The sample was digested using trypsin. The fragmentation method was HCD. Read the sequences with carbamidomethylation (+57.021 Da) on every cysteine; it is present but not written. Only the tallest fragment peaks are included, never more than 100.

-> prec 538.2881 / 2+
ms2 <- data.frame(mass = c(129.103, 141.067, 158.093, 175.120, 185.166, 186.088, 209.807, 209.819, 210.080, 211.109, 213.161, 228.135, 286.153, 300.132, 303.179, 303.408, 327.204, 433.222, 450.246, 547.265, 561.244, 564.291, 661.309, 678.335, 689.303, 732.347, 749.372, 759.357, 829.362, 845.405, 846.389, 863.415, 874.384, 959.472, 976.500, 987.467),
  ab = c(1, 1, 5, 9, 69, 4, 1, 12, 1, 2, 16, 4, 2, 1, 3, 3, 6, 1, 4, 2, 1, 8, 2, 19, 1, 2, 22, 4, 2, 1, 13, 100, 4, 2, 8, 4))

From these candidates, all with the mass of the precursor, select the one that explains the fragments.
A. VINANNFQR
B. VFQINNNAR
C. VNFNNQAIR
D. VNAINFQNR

The answer is VINANNFQR, option A.

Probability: 0.99
Peak labels: 158.093 y1-NH3, 175.120 y1, 185.166 a2, 186.088 internal NA, 213.161 b2, 228.135 internal IN, 286.153 y2-NH3, 300.132 internal NAN, 303.179 y2, 327.204 b3, 433.222 y3-NH3, 450.246 y3, 547.265 y4-NH3, 564.291 y4, 661.309 y5-NH3, 678.335 y5, 732.347 y6-NH3, 749.372 y6, 846.389 y7-NH3, 863.415 y7, 959.472 y8-NH3, 976.500 y8